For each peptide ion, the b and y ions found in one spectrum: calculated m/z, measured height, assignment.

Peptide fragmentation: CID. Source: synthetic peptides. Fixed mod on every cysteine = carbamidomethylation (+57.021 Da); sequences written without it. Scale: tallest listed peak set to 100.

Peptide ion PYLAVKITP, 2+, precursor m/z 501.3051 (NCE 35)
217.118	10	y2
261.123	45	b2
279.186	2	y5^2+
330.202	2	y3
336.708	2	b6^2+
371.247	4	y7^2+
374.207	31	b3
393.250	4	b7^2+
443.773	28	b8^2+
445.245	28	b4
452.779	9	y8^2+
458.297	18	y4
544.313	27	b5
557.366	20	y5
628.403	38	y6
672.408	6	b6
741.487	74	y7
785.492	19	b7
886.540	100	b8
904.550	5	y8

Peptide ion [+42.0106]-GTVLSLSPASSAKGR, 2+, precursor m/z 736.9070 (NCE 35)
232.140	2	y2
300.155	40	b3
360.235	3	y3
387.217	4	y8^2+
413.239	24	b4
431.272	7	y4
487.275	2	y10^2+
500.271	13	b5
518.305	5	y5
530.791	12	y11^2+
587.333	20	y12^2+
605.337	7	y6
613.356	4	b6
636.867	4	y13^2+
676.374	4	y7
687.391	3	y14^2+
700.388	13	b7
773.426	100	y8
860.458	97	y9
868.477	1	b9
955.509	2	b10
973.543	28	y10
1042.542	3	b11
1060.575	50	y11
1173.659	14	y12

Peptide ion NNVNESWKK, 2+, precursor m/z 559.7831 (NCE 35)
229.093	30	b2
274.663	2	y4^2+
275.208	6	y2
328.162	27	b3
396.206	3	y6^2+
442.204	4	b4
445.740	9	y7^2+
461.287	6	y3
486.730	3	b8^2+
502.762	44	y8^2+
548.319	23	y4
571.247	6	b5
658.279	4	b6
677.362	15	y5
791.405	100	y6
844.358	6	b7
890.473	51	y7
972.453	5	b8
1004.516	1	y8

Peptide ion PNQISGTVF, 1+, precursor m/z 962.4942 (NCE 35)
340.162	25	b3
453.246	47	b4
540.278	14	b5
597.299	8	b6
623.340	10	y6
698.347	20	b7
751.398	14	y7
797.415	100	b8